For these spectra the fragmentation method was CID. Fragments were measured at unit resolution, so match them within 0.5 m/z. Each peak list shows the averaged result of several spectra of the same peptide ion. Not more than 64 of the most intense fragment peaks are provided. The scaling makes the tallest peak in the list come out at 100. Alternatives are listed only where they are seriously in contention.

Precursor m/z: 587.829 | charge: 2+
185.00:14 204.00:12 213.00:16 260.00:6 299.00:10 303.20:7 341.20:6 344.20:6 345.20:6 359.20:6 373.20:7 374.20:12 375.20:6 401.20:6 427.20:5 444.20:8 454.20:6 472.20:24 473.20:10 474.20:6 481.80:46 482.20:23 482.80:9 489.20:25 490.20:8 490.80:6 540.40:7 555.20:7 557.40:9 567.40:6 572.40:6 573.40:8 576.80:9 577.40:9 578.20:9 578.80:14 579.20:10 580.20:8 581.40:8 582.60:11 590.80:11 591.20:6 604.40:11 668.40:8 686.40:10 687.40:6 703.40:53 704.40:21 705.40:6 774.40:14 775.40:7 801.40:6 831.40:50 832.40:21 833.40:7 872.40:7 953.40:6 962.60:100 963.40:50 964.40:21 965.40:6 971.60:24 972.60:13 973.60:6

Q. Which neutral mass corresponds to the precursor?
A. Applying (m/z − 1.00728) × 2 yields 1173.643 Da.

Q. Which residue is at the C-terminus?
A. Lysine (K)

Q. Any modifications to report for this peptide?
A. No, none.

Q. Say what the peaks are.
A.
mz,ion
204.00,y2 +GK
303.20,y3 +V
374.20,y4 +A
489.20,y5 +D
703.40,y7 +IT
774.40,y8 +A
831.40,y9 +G
962.60,y10 +M
481.80,y10(2+)
213.00,b2 +IV
344.20,b3 +M
401.20,b4 +G
472.20,b5 +A
686.40,b7 +IT
801.40,b8 +D
872.40,b9 +A
971.60,b10 +V
454.20,b5-H2O
567.40,b6-H2O
668.40,b7-H2O
953.40,b10-H2O
185.00,a2
373.20,a4
444.20,a5
578.80,precursor-H2O(2+)
473.20,b5+i
490.20,y5+i
704.40,y7+i
775.40,y8+i
832.40,y9+i
963.40,y10+i
972.60,b10+i

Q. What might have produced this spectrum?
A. IVMGAITDAVGK
How sure: very high

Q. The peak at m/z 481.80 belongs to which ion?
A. The peak at m/z 481.80 is assigned to y10(2+), which represents the last 10 residues (MGAITDAVGK), charge 2+.

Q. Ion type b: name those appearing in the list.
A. b2, b3, b4, b5, b7, b8, b9 and b10.

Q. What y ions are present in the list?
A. y2, y3, y4, y5, y7, y8, y9 and y10.